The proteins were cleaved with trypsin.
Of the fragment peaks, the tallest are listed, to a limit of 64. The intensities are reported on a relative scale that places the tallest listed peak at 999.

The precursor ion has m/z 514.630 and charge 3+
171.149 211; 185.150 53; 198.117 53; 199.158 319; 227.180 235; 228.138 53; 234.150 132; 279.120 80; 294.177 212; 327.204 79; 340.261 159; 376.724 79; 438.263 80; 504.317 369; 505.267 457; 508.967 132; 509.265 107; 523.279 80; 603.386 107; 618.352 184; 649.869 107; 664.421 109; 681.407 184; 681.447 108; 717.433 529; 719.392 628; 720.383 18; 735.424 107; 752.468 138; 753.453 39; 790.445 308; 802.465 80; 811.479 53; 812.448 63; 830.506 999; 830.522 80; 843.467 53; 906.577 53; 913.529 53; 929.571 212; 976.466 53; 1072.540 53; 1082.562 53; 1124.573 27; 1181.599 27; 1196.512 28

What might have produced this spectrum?
LLLINNAATLGDVSK
Confidence: almost certain

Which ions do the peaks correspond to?
b2 at 227.180, y2 at 234.150, b3 at 340.261, y5 at 505.267, precursor-NH3^3+ at 508.967, y6 at 618.352, y13-NH3^2+ at 649.869, b6-NH3 at 664.421, b6 at 681.447, y7 at 719.392, y7 M+1 at 720.383, b7-NH3 at 735.424, b7 at 752.468, y8 at 790.445, y9-H2O at 843.467, b9-H2O at 906.577, y11-NH3 at 1072.540

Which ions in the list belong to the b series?
b2, b3, b6 and b7.

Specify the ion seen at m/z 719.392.
The peak at m/z 719.392 comes from y7, that is, the last 7 residues (TLGDVSK), charge 1+.

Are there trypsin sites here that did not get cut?
No site was missed.

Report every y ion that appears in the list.
y2, y5, y6, y7 and y8.